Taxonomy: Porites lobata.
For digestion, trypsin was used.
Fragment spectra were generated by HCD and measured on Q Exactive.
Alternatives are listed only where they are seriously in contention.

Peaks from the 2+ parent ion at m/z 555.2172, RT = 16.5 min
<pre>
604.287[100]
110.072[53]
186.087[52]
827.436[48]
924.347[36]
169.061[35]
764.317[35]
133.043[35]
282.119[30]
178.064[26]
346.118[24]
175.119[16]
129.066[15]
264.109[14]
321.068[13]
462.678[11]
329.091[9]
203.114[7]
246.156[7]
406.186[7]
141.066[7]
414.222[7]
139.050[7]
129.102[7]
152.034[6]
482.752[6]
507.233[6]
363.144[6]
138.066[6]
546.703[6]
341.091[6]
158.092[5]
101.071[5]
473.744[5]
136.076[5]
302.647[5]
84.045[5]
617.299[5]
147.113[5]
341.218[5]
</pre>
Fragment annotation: 175.119 [y1 +R]; 246.156 [y2 +A]; 406.186 [y3 +C[+57.0215]]; 507.233 [y4 +T]; 604.287 [y5 +P]; 302.647 [y5^2+]; 764.317 [y6 +C[+57.0215]]; 924.347 [y7 +C[+57.0215]]; 462.678 [y7^2+]; 186.087 [b2 +GQ]; 346.118 [b3 +C[+57.0215]]; 169.061 [b2-NH3]; 329.091 [b3-NH3]; 158.092 [a2]; 546.703 [precursor-NH3^2+]; 321.068 [int. C[+57.0215]C[+57.0215]]; 84.045 [Q-NH3 immonium]; 101.071 [Q immonium]; 133.043 [C(cam) immonium]
Best candidate: GQC[+57.0215]C[+57.0215]PTC[+57.0215]AR, probability 0.99
PTMs: carbamidomethylation on C3, carbamidomethylation on C4 and carbamidomethylation on C7
Error: -1.2 ppm
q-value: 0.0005
Stretches of unproven order: G1-Q2